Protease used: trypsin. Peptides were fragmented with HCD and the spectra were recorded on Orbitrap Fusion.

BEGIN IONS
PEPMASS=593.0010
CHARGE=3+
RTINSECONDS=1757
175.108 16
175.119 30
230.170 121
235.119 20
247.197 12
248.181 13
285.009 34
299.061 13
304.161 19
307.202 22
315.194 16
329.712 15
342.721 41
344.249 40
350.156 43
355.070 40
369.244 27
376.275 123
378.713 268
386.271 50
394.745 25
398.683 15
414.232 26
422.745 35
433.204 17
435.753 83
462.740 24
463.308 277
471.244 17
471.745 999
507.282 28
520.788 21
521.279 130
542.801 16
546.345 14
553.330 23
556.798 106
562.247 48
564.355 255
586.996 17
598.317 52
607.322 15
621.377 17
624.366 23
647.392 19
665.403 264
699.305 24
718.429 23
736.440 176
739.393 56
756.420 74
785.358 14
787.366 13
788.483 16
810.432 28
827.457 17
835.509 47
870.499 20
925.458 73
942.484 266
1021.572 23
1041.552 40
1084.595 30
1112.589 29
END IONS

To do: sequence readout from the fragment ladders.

The precursor m/z of 593.0010 at charge 3+ translates to a neutral mass of 1775.981 Da.

y ions in order from the C-terminus, measured from water plus a proton (19.018):
y1 376.275: +357.257 = K(+229.16)
y2 463.308: +87.033 = S
y3 564.355: +101.047 = T
y4 665.403: +101.048 = T
y5 736.440: +71.037 = A
y6 835.509: +99.069 = V
y(n) 1021.572: +186.063 = possibly W, or A + D, or E + G
Last y ion to MH+: 755.42 = a gap that this step does not resolve

b ions, from the N-terminus, starting at a proton (1.007):
b1 386.271: +385.264 = R with the terminal +229.16
b(n) 756.420: +370.149 = a gap that this step does not resolve
b(n) 827.457: +71.037 = A
b(n) 942.484: +115.027 = D
b(n) 1041.552: +99.068 = V
b(n) 1112.589: +71.037 = A

Together the steps give (+229.16)-R<gap 370.149>ADVATTSK(+229.16), with each open stretch written as its mass.

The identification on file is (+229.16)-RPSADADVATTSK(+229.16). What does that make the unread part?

PSAD accounts for the 370.149 gap (calc. 370.149).
Whole peptide: calculated 1775.978 Da, measured 1775.981.

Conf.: very strong
Fragment annotation:
376.275  y1 +K(+229.16)
463.308  y2 +S
564.355  y3 +T
665.403  y4 +T
736.440  y5 +A
835.509  y6 +V
1021.572  y8 +AD
386.271  b1 +(+229.16)-R
756.420  b5
378.713  b5(2+)
827.457  b6 +A
414.232  b6(2+)
942.484  b7 +D
471.745  b7(2+)
1041.552  b8 +V
521.279  b8(2+)
1112.589  b9 +A
556.798  b9(2+)
607.322  b10(2+) +T
546.345  y3-H2O
647.392  y4-H2O
718.429  y5-H2O
553.330  b3-NH3
624.366  b4-NH3
739.393  b5-NH3
810.432  b6-NH3
925.458  b7-NH3
462.740  b7-H2O(2+)
598.317  b10-H2O(2+)
1084.595  a9
586.996  prec-H2O(3+)
230.170  cleaved tag